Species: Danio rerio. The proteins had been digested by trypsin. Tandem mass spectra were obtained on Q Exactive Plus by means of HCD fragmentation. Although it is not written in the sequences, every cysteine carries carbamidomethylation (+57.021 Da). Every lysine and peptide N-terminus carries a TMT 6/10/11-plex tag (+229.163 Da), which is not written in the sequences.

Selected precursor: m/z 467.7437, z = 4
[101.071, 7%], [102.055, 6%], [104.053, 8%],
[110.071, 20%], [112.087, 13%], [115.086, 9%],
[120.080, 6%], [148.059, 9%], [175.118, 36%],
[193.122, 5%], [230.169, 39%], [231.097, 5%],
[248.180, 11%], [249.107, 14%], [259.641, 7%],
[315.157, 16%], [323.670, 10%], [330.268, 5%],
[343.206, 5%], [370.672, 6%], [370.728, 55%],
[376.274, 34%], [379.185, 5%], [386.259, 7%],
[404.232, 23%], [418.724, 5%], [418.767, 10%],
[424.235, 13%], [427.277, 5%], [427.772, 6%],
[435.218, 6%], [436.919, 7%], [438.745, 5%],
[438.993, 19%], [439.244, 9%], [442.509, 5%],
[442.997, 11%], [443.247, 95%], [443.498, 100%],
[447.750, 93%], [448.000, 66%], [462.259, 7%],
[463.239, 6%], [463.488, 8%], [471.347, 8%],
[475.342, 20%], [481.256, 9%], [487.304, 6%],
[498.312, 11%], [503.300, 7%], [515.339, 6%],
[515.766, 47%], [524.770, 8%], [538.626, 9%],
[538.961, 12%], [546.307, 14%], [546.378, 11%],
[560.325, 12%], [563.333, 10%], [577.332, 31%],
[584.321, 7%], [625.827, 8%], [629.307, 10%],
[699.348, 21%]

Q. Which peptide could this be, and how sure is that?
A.
1) SSVGMRNS(ph)PQALRR [very high, 99%]

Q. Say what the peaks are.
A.
101.071: immonium Q
104.053: immonium M
112.087: immonium R-NH3
175.118: y1
230.169: cleaved tag
370.728: y6++
404.232: b2
424.235: b6++
427.277: y3-NH3
443.247: precursor-H3PO4++++
443.498: precursor-H3PO4++++ M+1
462.259: y8-H3PO4++
463.239: precursor-H2O++++
463.488: precursor-NH3++++
481.256: b7++
498.312: y4-NH3
503.300: b3
515.339: y4
515.766: b8-H3PO4++
560.325: b4

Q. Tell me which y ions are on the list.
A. y1, y4 and y6.

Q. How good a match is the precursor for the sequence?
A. The m/z should be 467.7435 in theory, so the error is +0.3 ppm.

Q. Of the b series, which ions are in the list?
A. b2, b3, b4, b6 and b7.